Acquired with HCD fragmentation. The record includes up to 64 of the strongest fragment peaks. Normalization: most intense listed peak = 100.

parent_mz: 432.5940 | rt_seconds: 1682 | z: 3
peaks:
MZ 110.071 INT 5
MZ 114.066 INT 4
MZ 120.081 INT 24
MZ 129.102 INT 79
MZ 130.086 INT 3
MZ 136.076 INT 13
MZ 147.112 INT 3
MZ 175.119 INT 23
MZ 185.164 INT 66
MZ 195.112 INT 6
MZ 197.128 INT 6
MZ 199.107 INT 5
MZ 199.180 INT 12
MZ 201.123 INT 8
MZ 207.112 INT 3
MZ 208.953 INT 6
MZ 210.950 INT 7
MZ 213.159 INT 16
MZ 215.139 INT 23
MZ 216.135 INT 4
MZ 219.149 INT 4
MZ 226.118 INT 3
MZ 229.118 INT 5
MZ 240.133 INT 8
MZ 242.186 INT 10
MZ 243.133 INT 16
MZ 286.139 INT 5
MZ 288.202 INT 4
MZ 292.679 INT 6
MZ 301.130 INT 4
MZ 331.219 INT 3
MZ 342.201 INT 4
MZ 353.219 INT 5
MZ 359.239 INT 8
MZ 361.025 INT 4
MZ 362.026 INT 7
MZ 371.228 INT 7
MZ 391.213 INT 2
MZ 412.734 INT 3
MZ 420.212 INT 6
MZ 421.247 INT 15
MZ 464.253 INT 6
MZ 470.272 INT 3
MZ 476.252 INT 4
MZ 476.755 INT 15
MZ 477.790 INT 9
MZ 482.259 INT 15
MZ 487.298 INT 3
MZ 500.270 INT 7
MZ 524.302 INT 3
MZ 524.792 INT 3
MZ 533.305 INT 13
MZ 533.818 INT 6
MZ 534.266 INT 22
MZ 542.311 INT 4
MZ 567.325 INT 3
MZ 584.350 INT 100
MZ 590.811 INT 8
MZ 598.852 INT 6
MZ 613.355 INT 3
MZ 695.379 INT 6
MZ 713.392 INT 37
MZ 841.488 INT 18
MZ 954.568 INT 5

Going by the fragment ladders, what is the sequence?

A neutral mass of 1294.760 Da follows from the precursor at m/z 432.5940 with charge 3+.

Stepping through the y ions from the C-terminus, beginning from water plus a proton (19.018):
y1 175.119: +156.101 = R
y2 288.202: +113.083 = L/I
y3 359.239: +71.037 = A
y4 487.298: +128.059 = Q
y5 584.350: +97.052 = P
y6 713.392: +129.042 = E
y7 841.488: +128.096 = K
y8 954.568: +113.080 = L/I
Interval from the last y ion to the full peptide (MH+): 341.20 = a stretch of undetermined residues

b ions: N-terminus first, starting mass one proton (1.007):
b2 213.159: +212.152 = a gap, perhaps L/I + V
b3 342.201: +129.042 = E

Reading, N- to C-terminus: [212.152]ELKEPQALR (unresolved stretches are given as masses). Read L as L or I.

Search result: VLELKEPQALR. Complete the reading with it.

VL weighs 212.152, for the gap of 212.152.
Its calculated mass is 1294.761 Da, and the precursor gives 1294.760.

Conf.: 0.99
Matched peaks: 175.12 y1 | 288.20 y2 | 359.24 y3 | 487.30 y4 | 584.35 y5 | 292.68 y5^2 | 713.39 y6 | 841.49 y7 | 421.25 y7^2 | 954.57 y8 | 477.79 y8^2 | 542.31 y9^2 | 598.85 y10^2 | 213.16 b2 | 342.20 b3 | 470.27 y4-NH3 | 567.33 y5-NH3 | 695.38 y6-H2O | 412.73 y7-NH3^2 | 533.31 y9-H2O^2 | 185.16 a2 | 215.14 LE-CO internal | 226.12 PQ internal | 242.19 LK internal | 243.13 LE internal | 353.22 ELK-H2O internal | 371.23 ELK internal | 500.27 ELKE internal